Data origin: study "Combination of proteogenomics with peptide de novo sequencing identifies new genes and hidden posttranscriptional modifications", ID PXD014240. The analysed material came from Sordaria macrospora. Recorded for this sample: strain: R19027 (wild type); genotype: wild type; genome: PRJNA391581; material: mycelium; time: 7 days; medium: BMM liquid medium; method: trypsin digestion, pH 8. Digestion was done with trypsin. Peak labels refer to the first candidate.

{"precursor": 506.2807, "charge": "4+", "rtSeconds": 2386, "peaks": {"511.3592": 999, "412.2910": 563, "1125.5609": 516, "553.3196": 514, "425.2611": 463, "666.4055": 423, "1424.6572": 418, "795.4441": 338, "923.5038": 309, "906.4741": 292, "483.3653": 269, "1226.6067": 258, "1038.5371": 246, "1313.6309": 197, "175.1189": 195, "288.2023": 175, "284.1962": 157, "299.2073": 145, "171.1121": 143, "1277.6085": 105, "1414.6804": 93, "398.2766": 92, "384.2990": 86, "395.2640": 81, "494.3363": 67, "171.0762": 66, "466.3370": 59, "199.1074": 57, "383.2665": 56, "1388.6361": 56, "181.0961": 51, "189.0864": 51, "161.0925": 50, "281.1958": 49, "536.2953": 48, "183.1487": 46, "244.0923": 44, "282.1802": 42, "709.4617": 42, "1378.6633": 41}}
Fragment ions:
mz,ion
175.1189,y1
288.2023,y2
425.2611,y3
553.3196,y4
666.4055,y5
795.4441,y6
923.5038,y7
1038.5371,y8
1125.5609,y9
1226.6067,y10
1313.6309,y11
1414.6804,y12
299.2073,b3
412.2910,b4
511.3592,b5
709.4617,b7
536.2953,y4-NH3
906.4741,y7-NH3
281.1958,b3-H2O
282.1802,b3-NH3
395.2640,b4-NH3
494.3363,b5-NH3
384.2990,a4
483.3653,a5
161.0925,int(TS-CO)
171.0762,int(TS-H2O)
171.1121,int(GL)
181.0961,int(PT-H2O)
189.0864,int(TS)
199.1074,int(PT)
244.0923,int(DQ)
284.1962,int(GLL)
383.2665,int(GLLV)
Candidates:
1. KGLLVPTSTSDQELQHLR, probability 99%
Molecular formula: C87H148N26O29 | Precursor error: +1.6 ppm | Explained intensity: 90% | Backbone bonds with an ion: 15 of 17 | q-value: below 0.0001 | Protein match: Eukaryotic translation initiation factor 6 (spd3, A0A8S8ZJT0) | Protein positions: 68-85 | Protein's organism: Sordaria macrospora | Residues the ladder does not order: K1-L3